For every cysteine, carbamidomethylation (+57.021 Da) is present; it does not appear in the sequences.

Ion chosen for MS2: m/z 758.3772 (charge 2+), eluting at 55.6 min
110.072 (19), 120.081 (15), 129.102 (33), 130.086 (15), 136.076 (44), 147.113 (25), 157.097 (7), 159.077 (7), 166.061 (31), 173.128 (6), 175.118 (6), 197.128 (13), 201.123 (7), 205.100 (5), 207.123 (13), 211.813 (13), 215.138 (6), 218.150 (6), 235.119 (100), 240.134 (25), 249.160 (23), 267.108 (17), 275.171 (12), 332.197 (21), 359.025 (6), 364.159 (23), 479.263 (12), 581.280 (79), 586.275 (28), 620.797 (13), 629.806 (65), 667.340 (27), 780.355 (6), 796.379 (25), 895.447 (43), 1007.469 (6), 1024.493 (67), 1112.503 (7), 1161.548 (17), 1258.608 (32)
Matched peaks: 235.119 internal PH, 581.280 y11++, 1024.493 y10, 629.806 y12++, 895.447 y9, 129.102 y1-H2O, 1258.608 y12, 667.340 y7, 240.134 b3-H2O, 147.113 y1, 796.379 y8, 364.159 internal PHE, 332.197 y4, 110.072 imm(H), 1161.548 y11, 267.108 internal HE, 130.086 y1-NH3, 120.081 imm(F), 620.797 y12-H2O++, 207.123 internal PH-CO, 197.128 internal VP, 275.171 y3, 479.263 y5, 201.123 y2-NH3, 159.077 b2, 218.150 y2, 1007.469 y10-NH3, 205.100 internal FG
Shortlist:
#1 GTVPHEVETSFGGAK (prob. 99%)
PTMs: none; Formula: C66H102N18O23; Calculated monoisotopic mass: 1514.7365 Da; Matched intensity: 80%

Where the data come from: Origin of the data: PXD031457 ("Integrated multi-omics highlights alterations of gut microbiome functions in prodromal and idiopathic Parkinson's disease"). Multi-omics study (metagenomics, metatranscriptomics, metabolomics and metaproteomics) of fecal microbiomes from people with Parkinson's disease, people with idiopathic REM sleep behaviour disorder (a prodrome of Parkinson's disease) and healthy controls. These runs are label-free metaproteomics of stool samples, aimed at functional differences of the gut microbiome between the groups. The protease used was trypsin. The mass spectrometer used for acquisition was Q Exactive HF.